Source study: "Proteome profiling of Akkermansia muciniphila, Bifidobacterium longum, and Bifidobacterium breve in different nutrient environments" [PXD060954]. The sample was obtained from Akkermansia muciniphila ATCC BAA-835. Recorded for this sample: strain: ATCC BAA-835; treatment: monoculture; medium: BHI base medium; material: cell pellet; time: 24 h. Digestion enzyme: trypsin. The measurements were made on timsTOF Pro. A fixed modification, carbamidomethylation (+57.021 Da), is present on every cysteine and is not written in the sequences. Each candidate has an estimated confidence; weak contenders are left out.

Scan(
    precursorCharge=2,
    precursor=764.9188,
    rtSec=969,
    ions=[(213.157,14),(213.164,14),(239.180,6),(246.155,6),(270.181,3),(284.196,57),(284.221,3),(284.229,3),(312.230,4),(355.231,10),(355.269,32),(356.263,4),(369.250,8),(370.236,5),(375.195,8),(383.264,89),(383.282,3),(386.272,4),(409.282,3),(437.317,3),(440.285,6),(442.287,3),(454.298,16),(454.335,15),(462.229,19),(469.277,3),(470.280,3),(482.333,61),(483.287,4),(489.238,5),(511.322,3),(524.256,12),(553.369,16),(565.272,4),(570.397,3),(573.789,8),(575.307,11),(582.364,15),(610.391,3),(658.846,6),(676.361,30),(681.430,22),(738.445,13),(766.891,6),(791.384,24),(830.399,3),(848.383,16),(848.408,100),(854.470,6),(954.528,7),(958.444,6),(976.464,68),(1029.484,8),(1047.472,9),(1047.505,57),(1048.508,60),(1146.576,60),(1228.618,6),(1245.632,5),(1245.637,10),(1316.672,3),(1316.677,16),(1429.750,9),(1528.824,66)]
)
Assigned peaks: 246.16 [y2], 375.20 [y3], 462.23 [y4], 575.31 [y5], 676.36 [y6], 791.38 [y7], 848.41 [y8], 976.46 [y9], 1047.51 [y10], 524.26 [y10++], 1146.58 [y11], 573.79 [y11++], 1245.64 [y12], 1316.68 [y13], 658.85 [y13++], 1429.75 [y14], 213.16 [b2], 284.20 [b3], 383.26 [b4], 482.33 [b5], 553.37 [b6], 681.43 [b7], 738.45 [b8], 954.53 [b10], 830.40 [y8-H2O], 958.44 [y9-H2O], 1029.48 [y10-H2O], 565.27 [y11-NH3++], 1228.62 [y12-NH3], 355.27 [a4], 454.34 [a5], 1528.82 [p], 270.18 [internal AVV], 1048.51 [y10 isotope]
Potential peptides:
#1 VLAVVAQGDTLSEAR | 99%
Mods: none
Chemical formula: C65H113N19O23
Calculated monoisotopic mass: 1527.8257 Da
Precursor error: -1.7 ppm
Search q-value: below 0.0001
From protein: Phosphoribosylamine--glycine ligase (purD, B2UN65)
Organism: Akkermansia muciniphila
Order not fixed by the main ion series: A14-R15